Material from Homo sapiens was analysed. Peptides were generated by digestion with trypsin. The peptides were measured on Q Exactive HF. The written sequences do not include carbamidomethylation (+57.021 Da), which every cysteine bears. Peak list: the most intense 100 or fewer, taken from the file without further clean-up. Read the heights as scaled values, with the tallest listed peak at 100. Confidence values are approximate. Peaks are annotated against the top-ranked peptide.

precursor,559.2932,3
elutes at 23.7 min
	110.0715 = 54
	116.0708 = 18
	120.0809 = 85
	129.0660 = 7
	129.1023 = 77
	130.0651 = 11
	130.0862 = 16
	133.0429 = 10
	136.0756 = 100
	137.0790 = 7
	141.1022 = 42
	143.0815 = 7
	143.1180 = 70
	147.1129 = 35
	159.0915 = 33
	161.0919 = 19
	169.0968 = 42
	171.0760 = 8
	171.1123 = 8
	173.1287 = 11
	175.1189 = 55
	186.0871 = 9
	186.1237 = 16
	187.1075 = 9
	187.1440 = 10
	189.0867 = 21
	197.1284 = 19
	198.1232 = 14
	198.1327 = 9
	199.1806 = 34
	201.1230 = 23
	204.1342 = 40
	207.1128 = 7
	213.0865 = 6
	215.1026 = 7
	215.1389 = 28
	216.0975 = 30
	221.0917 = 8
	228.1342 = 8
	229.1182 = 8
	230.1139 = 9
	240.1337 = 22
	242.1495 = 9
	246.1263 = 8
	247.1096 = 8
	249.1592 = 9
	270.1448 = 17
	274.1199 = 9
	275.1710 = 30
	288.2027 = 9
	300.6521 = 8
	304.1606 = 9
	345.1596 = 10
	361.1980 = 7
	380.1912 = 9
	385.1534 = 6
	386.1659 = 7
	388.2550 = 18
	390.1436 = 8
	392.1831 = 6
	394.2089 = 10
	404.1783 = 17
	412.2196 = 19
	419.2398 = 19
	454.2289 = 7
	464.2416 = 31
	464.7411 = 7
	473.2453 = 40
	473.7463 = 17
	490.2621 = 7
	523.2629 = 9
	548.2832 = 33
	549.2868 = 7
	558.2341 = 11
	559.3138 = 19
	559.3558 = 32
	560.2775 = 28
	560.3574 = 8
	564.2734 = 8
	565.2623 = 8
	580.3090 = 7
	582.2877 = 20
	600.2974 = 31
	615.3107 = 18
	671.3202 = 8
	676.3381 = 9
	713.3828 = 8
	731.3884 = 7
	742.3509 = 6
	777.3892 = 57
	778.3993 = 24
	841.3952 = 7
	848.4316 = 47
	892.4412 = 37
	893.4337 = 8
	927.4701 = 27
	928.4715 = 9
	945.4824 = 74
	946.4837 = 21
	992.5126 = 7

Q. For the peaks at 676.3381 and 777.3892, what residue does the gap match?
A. For a gap of 101.0511, the match is threonine (T), with residue mass 101.0477.

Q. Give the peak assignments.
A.
  129.10 y1-H2O
  130.09 y1-NH3
  133.04 imm C(cam)
  147.11 y1
  161.09 a2
  171.08 b2-H2O
  186.12 y2-H2O
  187.11 y2-NH3
  189.09 b2
  204.13 y2
  242.15 int. LAG
  270.14 int. PAT
  275.17 y3
  345.16 int. CLA
  380.19 y7-H2O²⁺
  386.17 b4-H2O
  388.26 y4
  390.14 int. TQC
  404.18 b4
  464.24 y9-H2O²⁺
  464.74 y9-H2O²⁺ isotope
  473.25 y9²⁺
  473.75 y9²⁺ isotope
  548.28 y5
  549.29 y5 isotope
  558.23 int. PATQC
  580.31 y11²⁺
  600.30 b6-H2O
  671.32 int. PATQCL
  676.34 y6
  713.38 b7-H2O
  731.39 b7
  777.39 y7
  778.40 y7 isotope
  848.43 y8
  927.47 y9-H2O
  928.47 y9-H2O isotope
  945.48 y9
  946.48 y9 isotope

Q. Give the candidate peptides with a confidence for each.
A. TSSQLTLPATQCLAGK 99%

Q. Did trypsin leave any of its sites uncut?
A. No site was missed.

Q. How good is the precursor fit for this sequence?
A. A theoretical m/z of 559.2943 puts the error at -2.0 ppm.

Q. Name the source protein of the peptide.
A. Immunoglobulin heavy constant alpha 1 (IGHA1, P01876), residues 66 to 81.